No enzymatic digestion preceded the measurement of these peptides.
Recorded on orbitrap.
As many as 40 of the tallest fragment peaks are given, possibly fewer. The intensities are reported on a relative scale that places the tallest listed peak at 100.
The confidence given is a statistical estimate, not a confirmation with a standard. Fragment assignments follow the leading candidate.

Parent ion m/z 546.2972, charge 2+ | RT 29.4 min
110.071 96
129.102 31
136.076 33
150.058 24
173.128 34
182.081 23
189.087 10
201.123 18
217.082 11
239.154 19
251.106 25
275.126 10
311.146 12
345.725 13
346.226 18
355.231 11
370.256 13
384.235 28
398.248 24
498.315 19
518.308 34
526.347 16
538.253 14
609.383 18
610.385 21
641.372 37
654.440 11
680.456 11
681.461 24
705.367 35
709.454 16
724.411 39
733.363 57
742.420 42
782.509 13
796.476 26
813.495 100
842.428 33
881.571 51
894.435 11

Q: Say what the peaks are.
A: y1 +M (150.06); y2 +T (251.11); b3 +RQI (398.25); b4 +K (526.35); b5 +D (641.37); b6 +T (742.42); b6-18 (724.41); a3 (370.26)

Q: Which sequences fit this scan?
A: RQIKDTVTM
Certainty: 0.99
Lower-ranked matches: -

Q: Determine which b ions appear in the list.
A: b3, b4, b5 and b6.

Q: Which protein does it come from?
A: Disks large homolog 5 (DLG5, Q8TDM6), residues 478 to 486.